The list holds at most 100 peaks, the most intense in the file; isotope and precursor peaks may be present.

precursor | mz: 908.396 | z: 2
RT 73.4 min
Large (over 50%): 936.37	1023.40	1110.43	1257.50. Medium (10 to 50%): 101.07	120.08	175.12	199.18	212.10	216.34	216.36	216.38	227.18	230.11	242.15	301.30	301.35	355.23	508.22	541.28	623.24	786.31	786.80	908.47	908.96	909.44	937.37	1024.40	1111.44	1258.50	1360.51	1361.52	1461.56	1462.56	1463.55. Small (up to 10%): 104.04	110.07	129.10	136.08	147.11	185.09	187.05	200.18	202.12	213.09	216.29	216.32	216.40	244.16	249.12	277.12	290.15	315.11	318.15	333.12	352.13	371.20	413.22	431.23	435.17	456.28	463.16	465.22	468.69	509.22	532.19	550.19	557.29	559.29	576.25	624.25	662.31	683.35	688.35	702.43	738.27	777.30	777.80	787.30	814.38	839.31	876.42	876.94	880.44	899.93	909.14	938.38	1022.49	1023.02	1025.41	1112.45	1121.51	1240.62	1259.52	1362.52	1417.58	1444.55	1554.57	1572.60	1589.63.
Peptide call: LLQTCFSSPTDDSMDR, 99%
Modified residues: none | Monoisotopic mass: 1814.7815 Da | Intensity explained: 71% | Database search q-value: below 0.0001 | From protein: Hsp70-binding protein 1 (Hspbp1, Q99P31) | Location: 342-357 | Measured neutral mass: 1814.777 Da | Stretches of unproven order: S13-M14
Peak labels: 101.07 imm. Q, 120.08 imm. F, 175.12 y1, 185.09 int SP, 199.18 a2, 200.18 a2 M+1, 202.12 int QT-CO, 212.10 int QT-H2O, 227.18 b2, 230.11 int QT, 242.15 int LQ, 290.15 y2, 315.11 int QTC-H2O, 333.12 int QTC, 352.13 int TCF, 355.23 b3, 456.28 b4, 468.69 y8^2, 508.22 y4, 509.22 y4 M+1, 541.28 b5-H2O, 559.29 b5, 623.24 y5, 624.25 y5 M+1, 688.35 b6-H2O, 738.27 y6, 786.31 y14-H2O^2, 786.80 y14-H2O^2 M+1, 787.30 y14-H2O^2 M+2, 839.31 y7, 936.37 y8, 937.37 y8 M+1, 938.38 y8 M+2, 1023.40 y9, 1024.40 y9 M+1, 1025.41 y9 M+2, 1110.43 y10, 1111.44 y10 M+1, 1112.45 y10 M+2, 1257.50 y11, 1258.50 y11 M+1, 1360.51 y12, 1361.52 y12 M+1, 1362.52 y12 M+2, 1444.55 y13-NH3, 1461.56 y13, 1462.56 y13 M+1, 1572.60 y14-NH3, 1589.63 y14

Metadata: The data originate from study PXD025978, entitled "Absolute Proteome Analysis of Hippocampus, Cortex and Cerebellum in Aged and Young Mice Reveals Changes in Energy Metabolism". Derived from Mus musculus. Experimental condition: strain: C57BL/10J; extract: SDS lysate, MED FASP LysC and trypsin digest. Digestion was done with trypsin. The spectra come from Q Exactive HF, and fragmentation was by HCD.